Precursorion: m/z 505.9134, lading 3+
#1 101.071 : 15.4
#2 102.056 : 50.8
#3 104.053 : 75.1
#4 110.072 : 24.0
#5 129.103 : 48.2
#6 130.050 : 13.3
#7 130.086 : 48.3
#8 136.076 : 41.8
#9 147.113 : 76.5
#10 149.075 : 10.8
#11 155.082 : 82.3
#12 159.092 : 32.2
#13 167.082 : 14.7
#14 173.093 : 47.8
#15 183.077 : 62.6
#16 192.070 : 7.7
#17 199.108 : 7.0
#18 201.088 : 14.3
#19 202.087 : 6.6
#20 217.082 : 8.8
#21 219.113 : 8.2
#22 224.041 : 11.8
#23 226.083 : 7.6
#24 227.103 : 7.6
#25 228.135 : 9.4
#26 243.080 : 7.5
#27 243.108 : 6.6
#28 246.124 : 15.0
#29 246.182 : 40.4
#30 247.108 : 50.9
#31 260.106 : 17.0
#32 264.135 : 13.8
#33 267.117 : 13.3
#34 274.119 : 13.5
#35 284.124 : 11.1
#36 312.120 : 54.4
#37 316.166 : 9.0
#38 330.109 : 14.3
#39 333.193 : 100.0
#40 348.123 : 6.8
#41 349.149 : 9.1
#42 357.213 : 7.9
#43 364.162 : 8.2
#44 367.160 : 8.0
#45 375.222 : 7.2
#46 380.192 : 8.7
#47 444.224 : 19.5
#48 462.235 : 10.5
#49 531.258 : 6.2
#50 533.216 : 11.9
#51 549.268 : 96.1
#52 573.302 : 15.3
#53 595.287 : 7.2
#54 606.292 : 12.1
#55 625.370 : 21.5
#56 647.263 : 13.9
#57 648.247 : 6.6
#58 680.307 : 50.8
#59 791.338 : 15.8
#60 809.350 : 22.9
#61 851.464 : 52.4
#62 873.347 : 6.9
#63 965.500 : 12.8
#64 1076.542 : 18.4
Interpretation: QYMQNPEHIEVK, 99%
Monoisotopic mass: 1514.7188 Da | Precursor error: -0.3 ppm | Matched intensity: 41% | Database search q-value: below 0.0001 | Protein's organism: Bacillus subtilis | Measured neutral mass: 1514.718 Da | Stretches of unproven order: Q1-Q4, P6-E7, H8-I9
Ions assigned: 101.071 (a(1)), 102.056 (imm(E)), 104.053 (imm(M)), 110.072 (imm(H)), 129.103 (y(1)-H2O), 130.086 (y(1)-NH3), 136.076 (imm(Y)), 147.113 (y(1)), 246.182 (y(2)), 264.135 (a(2)), 274.119 (b(2)-H2O), 357.213 (y(3)-H2O), 364.162 (int. PEH), 375.222 (y(3)), 380.192 (int. EHI), 533.216 (b(4)-H2O), 606.292 (int. PEHIE), 625.370 (y(5)), 647.263 (b(5)-H2O), 648.247 (b(5)-NH3), 851.464 (y(7)), 873.347 (b(7)-H2O), 965.500 (y(8)), 1076.542 (y(9)-NH3)

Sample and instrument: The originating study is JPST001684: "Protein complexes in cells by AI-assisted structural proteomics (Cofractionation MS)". organism=Bacillus subtilis subsp. subtilis str. 168. The study maps protein–protein interactions in Bacillus subtilis by combining in-cell crosslinking MS, co-fractionation MS and AlphaFold-Multimer structure prediction. In this co-fractionation dataset, lysates of cells crosslinked in vivo with DSSO and of untreated cells (three replicates each) were separated by size exclusion chromatography and fractions analysed by label-free LC-MS/MS to compare co-elution profiles. Recorded for this sample: strain: 168. Proteolysis: trypsin. Instrument used: Q Exactive.